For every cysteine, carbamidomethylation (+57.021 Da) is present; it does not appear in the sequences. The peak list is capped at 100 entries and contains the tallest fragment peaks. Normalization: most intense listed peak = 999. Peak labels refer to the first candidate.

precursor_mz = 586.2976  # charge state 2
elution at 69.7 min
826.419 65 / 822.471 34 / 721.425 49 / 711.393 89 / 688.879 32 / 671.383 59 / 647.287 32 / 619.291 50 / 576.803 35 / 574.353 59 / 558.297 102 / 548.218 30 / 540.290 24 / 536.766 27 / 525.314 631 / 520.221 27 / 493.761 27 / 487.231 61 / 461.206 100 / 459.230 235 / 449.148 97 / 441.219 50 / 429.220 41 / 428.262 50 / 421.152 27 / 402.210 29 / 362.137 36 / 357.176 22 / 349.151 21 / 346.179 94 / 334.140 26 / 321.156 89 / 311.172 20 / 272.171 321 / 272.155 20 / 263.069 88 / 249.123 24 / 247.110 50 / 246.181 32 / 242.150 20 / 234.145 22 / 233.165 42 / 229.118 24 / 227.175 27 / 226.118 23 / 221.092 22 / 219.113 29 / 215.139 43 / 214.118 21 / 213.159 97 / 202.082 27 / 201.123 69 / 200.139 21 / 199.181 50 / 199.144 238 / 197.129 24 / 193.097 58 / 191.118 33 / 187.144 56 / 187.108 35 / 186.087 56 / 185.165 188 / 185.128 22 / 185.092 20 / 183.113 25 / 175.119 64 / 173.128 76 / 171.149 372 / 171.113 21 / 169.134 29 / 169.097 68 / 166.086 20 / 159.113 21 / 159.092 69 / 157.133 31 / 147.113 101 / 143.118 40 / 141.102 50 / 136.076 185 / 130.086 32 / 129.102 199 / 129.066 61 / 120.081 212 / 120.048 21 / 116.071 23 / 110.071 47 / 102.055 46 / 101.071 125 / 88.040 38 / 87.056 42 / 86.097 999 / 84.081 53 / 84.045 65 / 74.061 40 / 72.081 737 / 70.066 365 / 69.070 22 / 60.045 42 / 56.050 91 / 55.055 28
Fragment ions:
m/z 70.066: imm. P
m/z 72.081: imm. V
m/z 88.040: imm. D
m/z 159.092: imm. W
m/z 171.149: a2
m/z 175.119: y1
m/z 199.144: b2
m/z 272.171: y2
m/z 346.179: b3
m/z 362.137: int VM(+15.99)D
m/z 428.262: y4
m/z 449.148: int M(+15.99)DW
m/z 461.206: b4
m/z 487.231: y8^2+
m/z 525.314: y5
m/z 536.766: y9^2+
m/z 548.218: int VM(+15.99)DW
m/z 619.291: a5
m/z 647.287: b5
m/z 711.393: y6
m/z 826.419: y7
Ranking: {"VVM(+15.99)DWPGVPR": 0.99}
Molecular formula: C53H82N14O14S; Calculated monoisotopic mass: 1170.5856 Da; Precursor error: -4.2 ppm; Share of listed intensity explained: 41%; Cleavages seen: 8 of 9; Residues whose order the peaks leave open: G7-V8

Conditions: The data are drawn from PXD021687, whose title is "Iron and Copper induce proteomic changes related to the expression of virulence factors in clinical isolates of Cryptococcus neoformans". The sample was taken from Cryptococcus neoformans VNI. Sample conditions: strain: clinical isolate 2807 (VNI); material: cytoplasmic protein extract of yeast cells; medium: minimal medium. Proteolytic enzyme: trypsin. Spectra from Q Exactive HF.